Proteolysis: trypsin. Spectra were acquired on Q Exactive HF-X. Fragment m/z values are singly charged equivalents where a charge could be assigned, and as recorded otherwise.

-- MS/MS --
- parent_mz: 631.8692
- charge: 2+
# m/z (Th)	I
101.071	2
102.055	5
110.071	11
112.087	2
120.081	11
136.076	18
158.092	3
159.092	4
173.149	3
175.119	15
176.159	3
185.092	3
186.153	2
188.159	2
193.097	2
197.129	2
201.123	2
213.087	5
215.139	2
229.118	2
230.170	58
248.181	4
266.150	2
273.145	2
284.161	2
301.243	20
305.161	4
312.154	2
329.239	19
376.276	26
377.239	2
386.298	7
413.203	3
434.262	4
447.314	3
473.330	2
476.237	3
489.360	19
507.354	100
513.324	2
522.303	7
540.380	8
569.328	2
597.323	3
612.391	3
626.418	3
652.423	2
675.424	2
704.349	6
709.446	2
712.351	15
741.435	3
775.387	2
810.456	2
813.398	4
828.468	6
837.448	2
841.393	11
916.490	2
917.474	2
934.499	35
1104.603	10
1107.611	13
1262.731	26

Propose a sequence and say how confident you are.
[+229.1629]-VPSVESLFR (high, 99%)

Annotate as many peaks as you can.
* 175.119 = y1
* 522.303 = y4
* 837.448 = y7
* 934.499 = y8
* 329.239 = b1
* 513.324 = b3
* 612.391 = b4
* 741.435 = b5
* 828.468 = b6
* 158.092 = y1-17
* 305.161 = y2-17
* 916.490 = y8-18
* 917.474 = y8-17
* 810.456 = b6-18
* 301.243 = a1
* 1262.731 = p
* 266.150 = int(PSV-18)
* 284.161 = int(PSV)
* 413.203 = int(PSVE)
* 102.055 = immonium E
* 112.087 = immonium R-17
* 120.081 = immonium F
* 230.170 = intact tag

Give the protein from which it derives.
Golgin subfamily A member 4 (GOLGA4, Q13439), residues 69 to 77.

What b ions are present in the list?
b1, b3, b4, b5 and b6.

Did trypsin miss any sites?
Missed sites: 0.